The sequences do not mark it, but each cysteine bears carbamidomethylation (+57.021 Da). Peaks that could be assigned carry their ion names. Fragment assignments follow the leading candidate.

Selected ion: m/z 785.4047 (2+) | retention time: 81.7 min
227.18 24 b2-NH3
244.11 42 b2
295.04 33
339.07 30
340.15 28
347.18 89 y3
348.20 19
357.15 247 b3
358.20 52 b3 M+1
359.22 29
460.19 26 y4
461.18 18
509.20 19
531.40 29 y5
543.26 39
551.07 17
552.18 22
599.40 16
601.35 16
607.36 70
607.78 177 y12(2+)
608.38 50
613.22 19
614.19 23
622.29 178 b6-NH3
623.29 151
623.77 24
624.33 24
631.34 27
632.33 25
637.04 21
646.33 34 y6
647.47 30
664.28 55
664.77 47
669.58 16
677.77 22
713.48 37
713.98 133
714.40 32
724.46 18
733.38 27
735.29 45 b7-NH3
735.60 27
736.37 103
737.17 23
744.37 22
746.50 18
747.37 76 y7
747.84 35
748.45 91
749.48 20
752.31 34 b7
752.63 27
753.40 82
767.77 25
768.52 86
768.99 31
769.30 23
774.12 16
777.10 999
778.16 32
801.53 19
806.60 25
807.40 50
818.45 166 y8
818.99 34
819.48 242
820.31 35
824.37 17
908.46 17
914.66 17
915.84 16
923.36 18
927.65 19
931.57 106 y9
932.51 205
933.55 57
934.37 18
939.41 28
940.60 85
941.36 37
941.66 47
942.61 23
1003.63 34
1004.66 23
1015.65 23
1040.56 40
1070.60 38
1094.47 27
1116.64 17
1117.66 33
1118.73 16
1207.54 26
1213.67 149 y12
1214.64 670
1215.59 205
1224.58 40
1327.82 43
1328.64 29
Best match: QDLPNALATDAIAEK, 99%
Modified residues: none; Molecular formula: C67H112N18O25; Theoretical neutral mass: 1568.8046 Da; Share of listed intensity explained: 23%; Source protein: Uncharacterized protein (AB1Y20_011539, A0AB34IK26); Protein positions: 128-142; Species: Prymnesium parvum; Neutral mass: 1568.795 Da; Residues whose order the peaks leave open: Q1-D2, P4-A6, A13-K15

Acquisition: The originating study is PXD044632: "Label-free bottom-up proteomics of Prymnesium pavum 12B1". Source species: Prymnesium parvum. The sample: strain: 12B1; material: lyophilized cell pellet; extract: tryptic peptides (urea/SDS lysate). The protease here was trypsin. Setup: Orbitrap Fusion, CID. The fragment scans are low resolution (about ±0.5 m/z).